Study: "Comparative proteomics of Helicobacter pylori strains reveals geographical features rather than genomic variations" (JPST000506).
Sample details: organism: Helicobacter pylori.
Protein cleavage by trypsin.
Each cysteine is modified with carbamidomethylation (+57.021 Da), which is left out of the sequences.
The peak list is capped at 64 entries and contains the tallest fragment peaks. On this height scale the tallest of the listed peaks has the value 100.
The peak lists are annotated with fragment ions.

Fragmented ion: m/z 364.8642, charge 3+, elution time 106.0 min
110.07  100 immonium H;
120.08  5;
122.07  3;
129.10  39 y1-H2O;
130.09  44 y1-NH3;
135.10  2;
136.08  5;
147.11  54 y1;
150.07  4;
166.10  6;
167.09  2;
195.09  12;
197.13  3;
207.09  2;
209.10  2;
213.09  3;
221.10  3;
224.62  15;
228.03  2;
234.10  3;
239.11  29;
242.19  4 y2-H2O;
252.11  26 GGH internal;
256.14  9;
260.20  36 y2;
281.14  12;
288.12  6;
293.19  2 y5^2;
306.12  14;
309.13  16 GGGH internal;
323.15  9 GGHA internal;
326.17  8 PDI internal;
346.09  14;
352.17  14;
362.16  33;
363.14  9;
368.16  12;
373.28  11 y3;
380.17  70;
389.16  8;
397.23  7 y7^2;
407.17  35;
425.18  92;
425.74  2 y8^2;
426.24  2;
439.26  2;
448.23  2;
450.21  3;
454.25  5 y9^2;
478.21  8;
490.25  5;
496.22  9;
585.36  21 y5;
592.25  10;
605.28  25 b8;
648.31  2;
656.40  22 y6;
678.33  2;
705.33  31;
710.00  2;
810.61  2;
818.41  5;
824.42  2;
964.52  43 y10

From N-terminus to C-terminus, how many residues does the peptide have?
12 residues long.

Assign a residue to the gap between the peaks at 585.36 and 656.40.
The step is 71.04; alanine (A) has residue mass 71.04 and matches it.

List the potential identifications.
GAGGGHAPDIIK, 99%

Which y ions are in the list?
y1, y2, y3, y5, y6, y7, y8, y9 and y10.

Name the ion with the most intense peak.
m/z 110.07 is labelled immonium H, which refers to the immonium ion of histidine.

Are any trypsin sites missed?
Zero.

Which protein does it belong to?
Urease subunit beta (ureB, P69996, Helicobacter pylori), residues 277 to 288.